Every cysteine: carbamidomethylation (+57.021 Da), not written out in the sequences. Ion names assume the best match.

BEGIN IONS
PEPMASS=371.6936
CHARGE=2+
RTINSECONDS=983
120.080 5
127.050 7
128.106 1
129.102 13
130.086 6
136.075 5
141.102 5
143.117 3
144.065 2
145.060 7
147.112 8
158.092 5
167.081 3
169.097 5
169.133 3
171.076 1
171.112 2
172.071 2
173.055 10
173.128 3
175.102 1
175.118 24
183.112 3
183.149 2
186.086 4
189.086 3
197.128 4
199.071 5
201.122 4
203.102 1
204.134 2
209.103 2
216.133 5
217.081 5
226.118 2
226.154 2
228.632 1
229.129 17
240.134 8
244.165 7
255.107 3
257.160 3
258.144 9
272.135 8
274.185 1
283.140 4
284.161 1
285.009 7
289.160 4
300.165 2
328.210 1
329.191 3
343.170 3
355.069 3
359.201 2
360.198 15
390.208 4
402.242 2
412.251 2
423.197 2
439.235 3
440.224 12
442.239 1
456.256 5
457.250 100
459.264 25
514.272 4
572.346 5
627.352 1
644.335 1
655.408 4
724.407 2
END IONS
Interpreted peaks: {"175.118": "y(1) +R", "329.191": "y(3) +GP", "457.250": "y(4) +Q", "229.129": "y(4)++", "627.352": "y(6) +GL", "173.055": "b(2) +DG", "158.092": "y(1)-NH3", "440.224": "y(4)-NH3", "145.060": "a(2)", "258.144": "a(3)", "143.117": "internal GL-CO", "171.112": "internal GL", "186.086": "internal QG", "283.140": "internal QGP"}
Best hit: DGLQGPR - 98%
Formula: C30H51N11O11
Monoisotopic mass: 741.3770 Da
Precursor error: -5.8 ppm
Matched intensity: 46%
Bond coverage: 5 of 6
Order taken from the database: G5-P6

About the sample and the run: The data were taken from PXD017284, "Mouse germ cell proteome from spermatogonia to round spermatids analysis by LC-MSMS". Origin (species): Mus musculus. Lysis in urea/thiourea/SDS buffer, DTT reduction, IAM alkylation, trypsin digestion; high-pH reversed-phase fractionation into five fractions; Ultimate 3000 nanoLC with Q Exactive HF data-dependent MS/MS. Sample conditions: material: male germ cells; fraction: fraction 1. Protease: trypsin. Measured on Q Exactive HF (HCD).